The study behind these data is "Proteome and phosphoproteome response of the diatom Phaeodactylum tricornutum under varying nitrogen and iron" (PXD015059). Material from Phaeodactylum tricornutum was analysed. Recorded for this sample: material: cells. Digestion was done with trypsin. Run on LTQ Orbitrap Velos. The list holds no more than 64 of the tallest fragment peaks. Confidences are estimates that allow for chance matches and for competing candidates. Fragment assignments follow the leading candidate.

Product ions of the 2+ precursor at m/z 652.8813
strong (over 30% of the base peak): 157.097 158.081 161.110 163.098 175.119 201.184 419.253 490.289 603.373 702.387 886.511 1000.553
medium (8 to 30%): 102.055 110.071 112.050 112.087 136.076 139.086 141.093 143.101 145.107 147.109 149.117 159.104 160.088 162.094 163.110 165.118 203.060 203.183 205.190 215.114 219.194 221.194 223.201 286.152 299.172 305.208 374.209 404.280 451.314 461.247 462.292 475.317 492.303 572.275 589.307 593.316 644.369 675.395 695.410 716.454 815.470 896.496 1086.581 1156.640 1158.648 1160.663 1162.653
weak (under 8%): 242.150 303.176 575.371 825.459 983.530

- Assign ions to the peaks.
  * 175.119 = y1 +R
* 303.176 = y3 +AG
* 374.209 = y4 +A
* 461.247 = y5 +S
* 589.307 = y6 +Q
* 702.387 = y7 +L
* 815.470 = y8 +L
* 886.511 = y9 +A
* 419.253 = b1 +(itraq8)-N
* 490.289 = b2 +A
* 603.373 = b3 +L
* 716.454 = b4 +L
* 215.114 = y2-NH3
* 286.152 = y3-NH3
* 572.275 = y6-NH3
* 462.292 = a2
* 575.371 = a3
* 644.369 = precursor-NH3++
* 112.087 = R-NH3 immonium

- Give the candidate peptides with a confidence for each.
  (itraq8)-NALLQSAAGR - 0.99

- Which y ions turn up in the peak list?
  y1, y3, y4, y5, y6, y7, y8 and y9.

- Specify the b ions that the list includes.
  b1, b2, b3 and b4.

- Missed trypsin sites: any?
  None.

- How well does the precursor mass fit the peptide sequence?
  Calculated m/z: 652.8830; error: -2.6 ppm.